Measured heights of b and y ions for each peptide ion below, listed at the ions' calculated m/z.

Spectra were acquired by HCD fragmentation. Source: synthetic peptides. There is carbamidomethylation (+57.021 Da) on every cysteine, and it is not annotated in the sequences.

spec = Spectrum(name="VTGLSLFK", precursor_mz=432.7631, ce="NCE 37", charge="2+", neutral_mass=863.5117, ms2=[(147.113, 38, "y1+"), (201.123, 45, "b2+"), (258.145, 46, "b3+"), (294.181, 100, "y2+"), (371.229, 6, "b4+"), (407.265, 17, "y3+"), (494.297, 42, "y4+"), (607.381, 9, "y5+"), (664.403, 52, "y6+"), (765.451, 47, "y7+")])

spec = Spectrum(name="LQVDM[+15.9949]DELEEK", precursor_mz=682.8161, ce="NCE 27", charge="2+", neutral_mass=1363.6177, ms2=[(147.113, 6, "y1+"), (242.150, 100, "b2+"), (276.155, 10, "y2+"), (341.218, 11, "b3+"), (405.198, 7, "y3+"), (456.245, 3, "b4+"), (512.711, 2, "y8++"), (518.282, 7, "y4+"), (562.245, 5, "y9++"), (626.274, 9, "y10++"), (647.325, 6, "y5+"), (762.352, 7, "y6+"), (847.350, 2, "b7+"), (909.387, 11, "y7+"), (960.434, 11, "b8+"), (1024.414, 42, "y8+"), (1089.477, 1, "b9+"), (1123.482, 86, "y9+"), (1251.541, 2, "y10+")])

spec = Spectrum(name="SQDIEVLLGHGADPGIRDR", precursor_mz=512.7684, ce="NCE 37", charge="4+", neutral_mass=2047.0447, ms2=[(175.119, 13, "y1+"), (216.098, 11, "b2+"), (331.125, 7, "b3+"), (357.206, 100, "y6++"), (365.188, 2, "y10+++"), (384.195, 1, "y11+++"), (478.749, 4, "y9++"), (547.279, 3, "y10++"), (575.789, 7, "y11++"), (632.331, 6, "y12++"), (688.873, 4, "y13++"), (713.405, 22, "y6+"), (738.408, 2, "y14++"), (802.929, 3, "y15++")])

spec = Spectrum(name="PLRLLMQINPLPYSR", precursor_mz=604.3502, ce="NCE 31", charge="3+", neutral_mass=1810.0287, ms2=[(175.119, 5, "y1+"), (211.144, 10, "b2+"), (261.637, 7, "y4++"), (297.210, 1, "b5++"), (362.731, 4, "b6++"), (366.706, 12, "y6++"), (367.245, 3, "b3+"), (423.727, 2, "y7++"), (425.214, 2, "y3+"), (426.760, 56, "b7++"), (480.329, 2, "b4+"), (483.302, 7, "b8++"), (522.267, 100, "y4+"), (540.323, 25, "b9++"), (588.850, 6, "b10++"), (593.413, 11, "b5+"), (635.351, 9, "y5+"), (724.454, 25, "b6+"), (732.404, 99, "y6+"), (846.447, 34, "y7+"), (852.512, 59, "b7+"), (959.531, 8, "y8+"), (965.596, 17, "b8+"), (1079.639, 23, "b9+")])

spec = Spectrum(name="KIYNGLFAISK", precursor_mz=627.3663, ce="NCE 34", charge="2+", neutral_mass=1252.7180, ms2=[(147.113, 26, "y1+"), (234.145, 90, "y2+"), (242.186, 16, "b2+"), (345.203, 4, "b6++"), (347.229, 22, "y3+"), (405.250, 8, "b3+"), (418.266, 27, "y4+"), (565.334, 24, "y5+"), (576.314, 4, "b5+"), (678.419, 6, "y6+"), (689.398, 18, "b6+"), (735.440, 29, "y7+"), (836.466, 18, "b7+"), (849.483, 33, "y8+"), (907.504, 41, "b8+"), (1012.546, 100, "y9+"), (1020.588, 14, "b9+"), (1107.620, 4, "b10+"), (1125.630, 26, "y10+")])

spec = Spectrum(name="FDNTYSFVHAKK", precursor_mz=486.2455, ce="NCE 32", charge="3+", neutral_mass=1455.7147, ms2=[(147.113, 32, "y1+"), (242.156, 6, "y4++"), (263.103, 51, "b2+"), (275.208, 22, "y2+"), (291.690, 3, "y5++"), (346.245, 30, "y3+"), (365.224, 7, "y6++"), (377.146, 7, "b3+"), (408.740, 20, "y7++"), (478.193, 4, "b4+"), (483.304, 61, "y4+"), (490.272, 23, "y8++"), (540.795, 20, "y9++"), (582.372, 36, "y5+"), (597.817, 15, "y10++"), (655.330, 19, "y11++"), (729.441, 36, "y6+"), (816.473, 100, "y7+"), (979.536, 52, "y8+"), (1080.584, 14, "y9+")])

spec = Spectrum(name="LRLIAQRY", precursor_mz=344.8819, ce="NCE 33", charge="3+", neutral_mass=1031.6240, ms2=[(182.081, 18, "y1+"), (192.142, 2, "b3++"), (270.192, 100, "b2+"), (338.182, 35, "y2+"), (383.277, 52, "b3+"), (460.277, 6, "y7++"), (466.241, 51, "y3+"), (496.361, 22, "b4+"), (537.278, 88, "y4+"), (567.398, 3, "b5+"), (650.362, 3, "y5+")])

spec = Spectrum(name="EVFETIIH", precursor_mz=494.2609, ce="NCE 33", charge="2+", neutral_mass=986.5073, ms2=[(156.077, 100, "y1+"), (229.118, 19, "b2+"), (269.161, 61, "y2+"), (376.187, 2, "b3+"), (380.205, 9, "y6++"), (382.245, 13, "y3+"), (483.293, 55, "y4+"), (612.335, 36, "y5+"), (759.404, 40, "y6+")])

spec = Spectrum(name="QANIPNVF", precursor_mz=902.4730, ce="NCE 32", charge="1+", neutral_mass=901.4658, ms2=[(166.086, 4, "y1+"), (200.103, 50, "b2+"), (265.155, 4, "y2+"), (314.146, 92, "b3+"), (379.198, 6, "y3+"), (427.230, 25, "b4+"), (476.250, 100, "y4+"), (589.334, 7, "y5+"), (737.394, 4, "b7+")])

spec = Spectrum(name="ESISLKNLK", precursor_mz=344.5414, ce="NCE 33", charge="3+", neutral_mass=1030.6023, ms2=[(147.113, 51, "y1+"), (251.671, 3, "y4++"), (260.197, 19, "y2+"), (308.213, 24, "y5++"), (351.729, 54, "y6++"), (374.240, 60, "y3+"), (408.271, 5, "y7++"), (443.256, 29, "b8++"), (451.787, 2, "y8++"), (502.335, 100, "y4+"), (615.419, 23, "y5+"), (702.451, 53, "y6+")])